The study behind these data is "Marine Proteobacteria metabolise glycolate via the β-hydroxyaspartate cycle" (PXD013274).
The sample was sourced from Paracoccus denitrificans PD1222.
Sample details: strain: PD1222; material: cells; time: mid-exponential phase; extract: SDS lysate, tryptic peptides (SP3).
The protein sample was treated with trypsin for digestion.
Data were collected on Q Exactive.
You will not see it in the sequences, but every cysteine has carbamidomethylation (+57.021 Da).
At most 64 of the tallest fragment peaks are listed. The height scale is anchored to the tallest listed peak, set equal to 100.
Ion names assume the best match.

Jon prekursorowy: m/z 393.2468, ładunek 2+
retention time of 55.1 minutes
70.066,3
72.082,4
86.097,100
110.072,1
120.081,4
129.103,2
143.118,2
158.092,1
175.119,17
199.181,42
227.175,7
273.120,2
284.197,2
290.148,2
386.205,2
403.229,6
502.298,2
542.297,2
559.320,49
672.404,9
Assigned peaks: {"175.119": "y1+ +R", "290.148": "y2+ +D", "403.229": "y3+ +L", "502.298": "y4+ +V", "559.320": "y5+ +G", "672.404": "y6+ +L", "227.175": "b2+ +LL", "284.197": "b3+ +G", "158.092": "y1-NH3+", "273.120": "y2-NH3+", "386.205": "y3-NH3+", "542.297": "y5-NH3+", "199.181": "a2+", "72.082": "V immonium", "86.097": "L/I immonium"}
Rank 1: LLGVLDR 0.99
Elemental formula: C35H64N10O10
Backbone bonds with an ion: 6 of 6
Protein match: Glutathione S-transferase, N-terminal domain (Pden_2264, A1B4B2)
Organism: Paracoccus denitrificans
Residues whose order the peaks leave open: none